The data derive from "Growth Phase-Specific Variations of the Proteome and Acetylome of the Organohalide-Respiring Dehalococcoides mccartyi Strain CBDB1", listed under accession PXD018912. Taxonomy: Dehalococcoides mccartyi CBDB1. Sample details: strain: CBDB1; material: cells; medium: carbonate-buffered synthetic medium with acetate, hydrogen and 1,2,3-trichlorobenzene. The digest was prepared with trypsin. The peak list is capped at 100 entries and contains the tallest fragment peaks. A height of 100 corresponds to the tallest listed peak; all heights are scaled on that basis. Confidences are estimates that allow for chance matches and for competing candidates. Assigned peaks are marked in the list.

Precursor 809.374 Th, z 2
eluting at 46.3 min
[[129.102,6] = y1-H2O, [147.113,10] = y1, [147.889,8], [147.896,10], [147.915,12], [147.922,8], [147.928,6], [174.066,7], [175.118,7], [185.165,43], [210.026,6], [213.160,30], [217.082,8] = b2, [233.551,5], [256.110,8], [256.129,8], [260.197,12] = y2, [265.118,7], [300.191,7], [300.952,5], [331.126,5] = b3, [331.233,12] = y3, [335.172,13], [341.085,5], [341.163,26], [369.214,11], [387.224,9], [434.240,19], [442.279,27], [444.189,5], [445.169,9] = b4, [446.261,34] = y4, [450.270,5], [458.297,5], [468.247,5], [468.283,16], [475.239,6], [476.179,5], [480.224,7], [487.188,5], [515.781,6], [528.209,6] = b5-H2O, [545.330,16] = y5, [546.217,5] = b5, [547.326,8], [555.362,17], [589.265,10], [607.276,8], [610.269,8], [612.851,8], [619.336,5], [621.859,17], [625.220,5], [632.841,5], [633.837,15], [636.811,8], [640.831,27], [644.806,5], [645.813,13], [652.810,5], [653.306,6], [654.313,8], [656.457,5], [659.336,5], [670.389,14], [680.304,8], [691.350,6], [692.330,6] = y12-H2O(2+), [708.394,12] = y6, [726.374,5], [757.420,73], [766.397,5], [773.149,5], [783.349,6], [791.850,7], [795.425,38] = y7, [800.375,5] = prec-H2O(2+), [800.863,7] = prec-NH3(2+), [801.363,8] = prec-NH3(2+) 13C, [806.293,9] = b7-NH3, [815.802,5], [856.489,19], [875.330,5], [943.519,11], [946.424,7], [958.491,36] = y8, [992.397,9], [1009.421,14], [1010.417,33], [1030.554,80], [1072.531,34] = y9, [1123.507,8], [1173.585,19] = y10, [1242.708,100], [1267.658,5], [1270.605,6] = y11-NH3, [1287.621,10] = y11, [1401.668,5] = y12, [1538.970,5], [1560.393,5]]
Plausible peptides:
- TDNNTNYSYVN(+0.98)AIK (prob. 99%)
Modified residues: deamidation on N11
Elemental formula: C69H104N18O27
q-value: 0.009
Protein: Formate dehydrogenase, major subunit (fdnG, A0A916KLL6)
Position in protein: 520-533
Protein's organism: Dehalococcoides mccartyi
Precursor neutral mass: 1616.733 Da
Stretches of unproven order: T1-D2